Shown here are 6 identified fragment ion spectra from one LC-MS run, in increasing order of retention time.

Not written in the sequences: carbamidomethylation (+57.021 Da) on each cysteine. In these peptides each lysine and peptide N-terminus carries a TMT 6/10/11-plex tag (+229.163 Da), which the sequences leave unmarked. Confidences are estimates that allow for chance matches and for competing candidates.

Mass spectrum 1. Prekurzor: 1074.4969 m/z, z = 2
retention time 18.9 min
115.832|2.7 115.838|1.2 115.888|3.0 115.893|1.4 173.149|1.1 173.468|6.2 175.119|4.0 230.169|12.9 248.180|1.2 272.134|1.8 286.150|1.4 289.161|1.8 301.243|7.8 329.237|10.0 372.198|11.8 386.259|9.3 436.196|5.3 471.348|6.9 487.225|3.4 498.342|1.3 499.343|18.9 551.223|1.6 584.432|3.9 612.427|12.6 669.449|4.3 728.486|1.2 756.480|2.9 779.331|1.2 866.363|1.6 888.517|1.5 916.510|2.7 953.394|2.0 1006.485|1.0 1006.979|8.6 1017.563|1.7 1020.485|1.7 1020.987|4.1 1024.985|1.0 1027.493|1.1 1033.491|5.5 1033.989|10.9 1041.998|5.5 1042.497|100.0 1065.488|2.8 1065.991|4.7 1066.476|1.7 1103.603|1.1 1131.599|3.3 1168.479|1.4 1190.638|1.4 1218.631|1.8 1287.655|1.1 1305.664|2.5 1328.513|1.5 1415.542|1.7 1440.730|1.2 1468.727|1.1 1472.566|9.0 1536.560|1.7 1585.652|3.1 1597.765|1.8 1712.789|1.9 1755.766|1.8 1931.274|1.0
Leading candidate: VGLIGSCTNSSYEDM(ox)NR [99%]
Mods: oxidation on M15
Elemental formula: C84[13C]4H143N24[15N]O33S2
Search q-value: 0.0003
Protein: Aconitate hydratase, mitochondrial (CTHT_0048840, G0SB45)
Protein positions: 363-379
Species: Chaetomium thermophilum
Neutral mass: 2146.979 Da
Peak identities: 175.12 = y1, 230.17 = intact tag, 272.13 = y2-NH3, 289.16 = y2, 301.24 = a1, 329.24 = b1, 372.20 = y3-CH4SO, 386.26 = b2, 436.20 = y3, 471.35 = a3, 487.23 = y4-CH4SO, 499.34 = b3, 551.22 = y4, 584.43 = a4, 612.43 = b4, 669.45 = b5, 728.49 = a6, 756.48 = b6, 779.33 = y6-CH4SO, 866.36 = y7-CH4SO, 888.52 = a7, 916.51 = b7, 953.39 = y8-CH4SO, 1017.56 = b8, 1042.50 = precursor-CH4SO++, 1065.49 = precursor-H2O++, 1065.99 = precursor-NH3++, 1103.60 = a9, 1131.60 = b9, 1168.48 = y10-CH4SO, 1190.64 = a10, 1218.63 = b10, 1287.66 = b11-H2O, 1305.66 = b11, 1328.51 = y11-CH4SO, 1415.54 = y12-CH4SO, 1440.73 = a12, 1468.73 = b12, 1472.57 = y13-CH4SO, 1536.56 = y13, 1585.65 = y14-CH4SO, 1597.77 = b13, 1712.79 = b14, 1755.77 = y16-CH4SO

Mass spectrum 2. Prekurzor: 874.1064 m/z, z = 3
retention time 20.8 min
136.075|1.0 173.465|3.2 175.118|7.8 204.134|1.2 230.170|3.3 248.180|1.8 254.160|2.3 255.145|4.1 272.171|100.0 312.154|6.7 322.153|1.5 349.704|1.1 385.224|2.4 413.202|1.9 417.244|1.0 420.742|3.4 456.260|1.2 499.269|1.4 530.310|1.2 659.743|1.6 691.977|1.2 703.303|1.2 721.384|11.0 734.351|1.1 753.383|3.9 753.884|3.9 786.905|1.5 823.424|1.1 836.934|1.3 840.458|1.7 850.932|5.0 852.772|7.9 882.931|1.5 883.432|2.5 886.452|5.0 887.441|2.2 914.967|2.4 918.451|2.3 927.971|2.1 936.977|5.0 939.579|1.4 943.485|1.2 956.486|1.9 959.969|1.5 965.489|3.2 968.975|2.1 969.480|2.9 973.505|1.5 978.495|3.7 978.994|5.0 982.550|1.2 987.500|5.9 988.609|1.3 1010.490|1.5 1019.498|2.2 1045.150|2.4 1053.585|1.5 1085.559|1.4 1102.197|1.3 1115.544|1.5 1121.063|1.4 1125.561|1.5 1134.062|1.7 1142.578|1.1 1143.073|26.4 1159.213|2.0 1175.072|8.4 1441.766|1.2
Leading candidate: M(ox)GEGQRPIYLDMQATTPVDPR [90%]
Mods: oxidation on M1
Elemental formula: C109[13C]4H183N30[15N]O36S2
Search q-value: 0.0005
Protein: cysteine desulfurase (CTHT_0051230, G0SDB9)
Protein positions: 117-137
Species: Chaetomium thermophilum
Neutral mass: 2619.297 Da
Peak identities: 136.08 = immonium Y, 175.12 = y1, 230.17 = intact tag, 254.16 = y2-H2O, 255.15 = y2-NH3, 272.17 = y2, 312.15 = internal PVD, 413.20 = internal TPVD, 499.27 = b3-CH4SO, 530.31 = internal RPIY, 753.38 = b11++, 753.88 = b11++ isotope, 852.77 = precursor-CH4SO+++, 882.93 = b13++, 883.43 = b13++ isotope, 918.45 = b14++, 927.97 = y16-H2O++, 936.98 = y16++, 959.97 = b15-H2O++, 968.98 = b15++, 969.48 = b15++ isotope, 1010.49 = b16-H2O++, 1019.50 = b16++, 1115.54 = y10, 1175.07 = b19++, 1441.77 = b11-CH4SO

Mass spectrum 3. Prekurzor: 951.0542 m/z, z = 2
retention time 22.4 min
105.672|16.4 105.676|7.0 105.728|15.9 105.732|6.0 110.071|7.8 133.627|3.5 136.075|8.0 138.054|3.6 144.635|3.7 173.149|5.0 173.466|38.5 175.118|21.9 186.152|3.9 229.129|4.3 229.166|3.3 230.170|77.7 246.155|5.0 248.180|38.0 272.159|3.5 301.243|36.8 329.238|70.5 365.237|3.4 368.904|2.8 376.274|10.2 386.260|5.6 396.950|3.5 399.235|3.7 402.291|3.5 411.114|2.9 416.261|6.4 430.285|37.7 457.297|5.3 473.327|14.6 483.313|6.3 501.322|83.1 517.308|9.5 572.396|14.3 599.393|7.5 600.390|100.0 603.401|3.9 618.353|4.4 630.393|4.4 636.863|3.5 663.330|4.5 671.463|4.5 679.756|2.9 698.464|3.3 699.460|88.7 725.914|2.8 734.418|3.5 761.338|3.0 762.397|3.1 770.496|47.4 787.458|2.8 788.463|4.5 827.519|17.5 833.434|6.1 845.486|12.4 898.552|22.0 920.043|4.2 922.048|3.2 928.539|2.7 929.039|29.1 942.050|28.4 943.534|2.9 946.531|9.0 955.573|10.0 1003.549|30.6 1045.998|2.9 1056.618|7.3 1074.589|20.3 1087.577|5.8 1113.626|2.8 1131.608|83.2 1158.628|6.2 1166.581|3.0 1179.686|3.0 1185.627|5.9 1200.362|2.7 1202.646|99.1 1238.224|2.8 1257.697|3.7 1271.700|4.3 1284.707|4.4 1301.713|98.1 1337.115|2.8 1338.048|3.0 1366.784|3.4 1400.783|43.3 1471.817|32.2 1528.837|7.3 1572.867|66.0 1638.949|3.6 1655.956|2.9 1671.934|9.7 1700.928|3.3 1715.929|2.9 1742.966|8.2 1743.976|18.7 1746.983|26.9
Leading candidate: VTAVVAGAGTGGTITGIAR [99%]
Mods: only the fixed ones
Elemental formula: C79[13C]4H146N23[15N]O26
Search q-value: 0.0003
Protein: Cystathionine beta-synthase (CTHT_0022050, G0S402)
Protein positions: 193-211
Species: Chaetomium thermophilum
Neutral mass: 1900.094 Da
Peak identities: 175.12 = y1, 229.13 = y2-NH3, 230.17 = intact tag, 246.16 = y2, 272.16 = internal TAV, 301.24 = a1, 329.24 = b1, 399.24 = y4-NH3, 402.29 = a2, 416.26 = y4, 430.29 = b2, 473.33 = a3, 483.31 = b3-H2O, 501.32 = b3, 517.31 = y5, 572.40 = a4, 600.39 = b4, 630.39 = y6, 671.46 = a5, 699.46 = b5, 770.50 = b6, 788.46 = y8, 827.52 = b7, 845.49 = y9, 898.55 = b8, 942.05 = precursor-H2O++, 946.53 = y10, 955.57 = b9, 1003.55 = y11, 1056.62 = b10, 1074.59 = y12, 1131.61 = y13, 1185.63 = y14-NH3, 1202.65 = y14, 1301.71 = y15, 1366.78 = b14-H2O, 1400.78 = y16, 1471.82 = y17, 1572.87 = y18, 1655.96 = b17

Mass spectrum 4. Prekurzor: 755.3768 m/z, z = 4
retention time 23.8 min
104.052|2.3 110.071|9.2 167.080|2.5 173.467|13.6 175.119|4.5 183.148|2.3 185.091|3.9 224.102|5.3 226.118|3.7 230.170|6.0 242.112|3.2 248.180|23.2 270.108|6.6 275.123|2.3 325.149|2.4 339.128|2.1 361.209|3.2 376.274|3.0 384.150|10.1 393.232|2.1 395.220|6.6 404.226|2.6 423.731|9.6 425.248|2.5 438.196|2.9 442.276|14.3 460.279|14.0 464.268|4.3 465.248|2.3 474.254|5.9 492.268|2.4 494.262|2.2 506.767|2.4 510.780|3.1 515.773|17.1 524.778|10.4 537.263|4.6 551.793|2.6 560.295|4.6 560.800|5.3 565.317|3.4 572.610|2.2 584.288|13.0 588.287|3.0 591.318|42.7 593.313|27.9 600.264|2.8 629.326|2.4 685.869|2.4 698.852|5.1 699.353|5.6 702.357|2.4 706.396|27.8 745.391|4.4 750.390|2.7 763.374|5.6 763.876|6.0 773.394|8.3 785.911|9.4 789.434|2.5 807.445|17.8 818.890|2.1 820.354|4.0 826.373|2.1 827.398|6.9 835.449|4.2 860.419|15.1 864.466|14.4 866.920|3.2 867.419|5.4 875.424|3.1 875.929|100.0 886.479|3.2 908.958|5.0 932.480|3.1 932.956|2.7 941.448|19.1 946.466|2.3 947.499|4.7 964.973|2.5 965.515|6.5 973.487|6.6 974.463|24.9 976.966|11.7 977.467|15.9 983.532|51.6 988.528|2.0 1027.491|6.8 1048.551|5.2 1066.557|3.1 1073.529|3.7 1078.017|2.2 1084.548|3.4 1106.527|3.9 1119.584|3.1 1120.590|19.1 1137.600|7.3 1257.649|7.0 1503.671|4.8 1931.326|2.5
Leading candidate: MVMPGDNVEM(ox)VAEIHHPIAMEPGLR [99%]
Mods: oxidation on M10
Elemental formula: C127[13C]4H213N34[15N]O38S4
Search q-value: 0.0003
Protein: Elongation factor Tu (CTHT_0065730, G0SGB5)
Protein positions: 400-424
Species: Chaetomium thermophilum
Neutral mass: 3017.478 Da
Peak identities: 104.05 = immonium M, 110.07 = immonium H, 175.12 = y1, 230.17 = intact tag, 270.11 = internal PGD, 361.21 = b1, 384.15 = internal PGDN, 425.25 = y4-NH3, 442.28 = y4, 460.28 = b2, 492.27 = y9++, 551.79 = y10-H2O++, 560.80 = y10++, 591.32 = b3, 629.33 = y11++, 685.87 = y12++, 702.36 = y6, 745.39 = b5, 750.39 = y13++, 773.39 = y7, 785.91 = y14++, 835.45 = y15++, 860.42 = b6, 886.48 = y8, 908.96 = y16++, 941.45 = b15-NH3++, 946.47 = a7, 964.97 = y17-NH3++, 965.52 = y9-H2O, 973.49 = y17++, 974.46 = b7, 983.53 = y9, 1073.53 = b8, 1120.59 = y10, 1257.65 = y11

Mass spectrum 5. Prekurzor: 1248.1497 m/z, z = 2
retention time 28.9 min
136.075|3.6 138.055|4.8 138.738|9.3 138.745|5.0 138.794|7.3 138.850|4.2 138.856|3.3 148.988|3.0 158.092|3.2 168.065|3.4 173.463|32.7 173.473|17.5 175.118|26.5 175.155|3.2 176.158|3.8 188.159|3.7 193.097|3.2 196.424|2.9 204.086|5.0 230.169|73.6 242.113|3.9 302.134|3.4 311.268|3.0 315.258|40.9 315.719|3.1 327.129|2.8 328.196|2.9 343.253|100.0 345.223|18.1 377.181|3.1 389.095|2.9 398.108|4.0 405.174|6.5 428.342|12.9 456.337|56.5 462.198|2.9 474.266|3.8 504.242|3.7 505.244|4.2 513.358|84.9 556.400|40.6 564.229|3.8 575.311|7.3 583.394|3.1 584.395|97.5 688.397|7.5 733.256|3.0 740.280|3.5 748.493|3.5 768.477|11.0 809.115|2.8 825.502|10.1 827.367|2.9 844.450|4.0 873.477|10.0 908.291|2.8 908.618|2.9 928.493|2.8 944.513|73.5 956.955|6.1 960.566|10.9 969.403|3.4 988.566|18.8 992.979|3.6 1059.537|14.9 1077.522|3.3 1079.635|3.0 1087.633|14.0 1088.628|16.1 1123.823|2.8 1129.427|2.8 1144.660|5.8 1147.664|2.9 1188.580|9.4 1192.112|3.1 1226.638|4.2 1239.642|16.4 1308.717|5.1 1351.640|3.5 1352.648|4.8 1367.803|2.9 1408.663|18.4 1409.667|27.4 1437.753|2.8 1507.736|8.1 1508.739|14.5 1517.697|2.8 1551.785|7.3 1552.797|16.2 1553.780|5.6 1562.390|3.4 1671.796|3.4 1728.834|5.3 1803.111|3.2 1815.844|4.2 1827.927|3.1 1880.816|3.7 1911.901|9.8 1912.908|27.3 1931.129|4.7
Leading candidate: LIGAPSGYVGYEDAGQLTEAVR [99%]
Mods: only the fixed ones
Elemental formula: C108[13C]4H176N27[15N]O36
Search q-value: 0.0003
Protein: Putative heat shock protein (CTHT_0058070, G0SCQ6)
Protein positions: 566-587
Species: Chaetomium thermophilum
Neutral mass: 2494.285 Da
Peak identities: 136.08 = immonium Y, 158.09 = y1-NH3, 175.12 = y1, 230.17 = intact tag, 242.11 = internal PSG, 302.13 = internal TEA, 315.26 = a1, 328.20 = y3-NH3, 343.25 = b1, 345.22 = y3, 377.18 = internal GYVG, 405.17 = internal PSGY, 428.34 = a2, 456.34 = b2, 474.27 = y4, 504.24 = internal PSGYV, 513.36 = b3, 556.40 = a4, 575.31 = y5, 584.40 = b4, 688.40 = y6, 768.48 = b6, 825.50 = b7, 873.48 = y8, 944.51 = y9, 960.57 = a8, 988.57 = b8, 1059.54 = y10, 1087.63 = b9, 1088.63 = b9 isotope, 1144.66 = b10, 1188.58 = y11, 1239.64 = precursor-NH3++, 1351.64 = y12, 1352.65 = y12 isotope, 1408.66 = y13, 1409.67 = y13 isotope, 1507.74 = y14, 1508.74 = y14 isotope, 1551.79 = b13, 1911.90 = y18

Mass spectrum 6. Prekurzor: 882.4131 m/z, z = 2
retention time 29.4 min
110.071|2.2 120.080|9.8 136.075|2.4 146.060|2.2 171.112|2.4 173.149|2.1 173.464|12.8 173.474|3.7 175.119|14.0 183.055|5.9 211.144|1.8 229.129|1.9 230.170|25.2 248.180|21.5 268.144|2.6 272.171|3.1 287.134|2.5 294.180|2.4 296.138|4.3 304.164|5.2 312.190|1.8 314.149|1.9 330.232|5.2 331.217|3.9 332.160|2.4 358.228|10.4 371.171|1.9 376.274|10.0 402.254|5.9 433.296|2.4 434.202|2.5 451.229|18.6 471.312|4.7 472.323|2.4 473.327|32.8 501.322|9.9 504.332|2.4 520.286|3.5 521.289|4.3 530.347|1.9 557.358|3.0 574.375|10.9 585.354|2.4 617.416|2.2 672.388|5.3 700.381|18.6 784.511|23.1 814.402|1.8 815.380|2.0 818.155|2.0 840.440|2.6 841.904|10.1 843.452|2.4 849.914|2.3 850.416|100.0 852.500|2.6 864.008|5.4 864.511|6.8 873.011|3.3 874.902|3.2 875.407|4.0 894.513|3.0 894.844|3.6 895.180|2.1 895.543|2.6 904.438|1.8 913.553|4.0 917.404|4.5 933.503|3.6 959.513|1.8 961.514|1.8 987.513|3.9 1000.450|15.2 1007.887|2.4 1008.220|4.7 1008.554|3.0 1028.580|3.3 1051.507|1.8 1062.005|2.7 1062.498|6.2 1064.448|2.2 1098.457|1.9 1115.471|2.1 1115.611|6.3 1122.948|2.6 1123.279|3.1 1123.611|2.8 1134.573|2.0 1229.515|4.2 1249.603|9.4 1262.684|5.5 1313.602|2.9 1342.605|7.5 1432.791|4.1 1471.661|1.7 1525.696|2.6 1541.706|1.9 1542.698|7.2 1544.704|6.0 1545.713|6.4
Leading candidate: QLNDM(ox)GFFDFER [99%]
Mods: oxidation on M5
Elemental formula: C76[13C]4H115N18[15N]O24S
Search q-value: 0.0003
Protein: Ubiquitin-like protein (CTHT_0058630, G0SCW7)
Protein positions: 421-432
Species: Chaetomium thermophilum
Neutral mass: 1762.812 Da
Peak identities: 120.08 = immonium F, 175.12 = y1, 230.17 = intact tag, 287.13 = y2-NH3, 304.16 = y2, 330.23 = a1, 358.23 = b1, 434.20 = y3-NH3, 451.23 = y3, 471.31 = b2, 557.36 = a3, 585.35 = b3, 672.39 = a4, 700.38 = b4, 840.44 = b6-CH4SO, 850.42 = precursor-CH4SO++, 904.44 = b6, 917.40 = y7, 987.51 = b7-CH4SO, 1000.45 = y8-CH4SO, 1051.51 = b7, 1064.45 = y8, 1115.47 = y9-CH4SO, 1134.57 = b8-CH4SO, 1229.52 = y10-CH4SO, 1249.60 = b9-CH4SO, 1313.60 = b9, 1342.61 = y11-CH4SO

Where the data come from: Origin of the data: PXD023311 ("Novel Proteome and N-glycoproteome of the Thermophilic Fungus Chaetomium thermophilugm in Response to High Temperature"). Material from Thermochaetoides thermophila was analysed. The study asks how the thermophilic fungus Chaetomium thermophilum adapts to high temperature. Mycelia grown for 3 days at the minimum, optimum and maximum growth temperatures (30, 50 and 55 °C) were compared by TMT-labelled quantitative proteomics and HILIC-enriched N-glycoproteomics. Sample conditions: strain: CGMCC 3.17990; material: mycelium; medium: CCM medium; time: 3 days growth; temperature: 30, 50 and 55 °C mixed in one TMT set; fraction: 17. Proteins were cut into peptides with trypsin. Fragment spectra were generated by HCD and measured on Q Exactive Plus.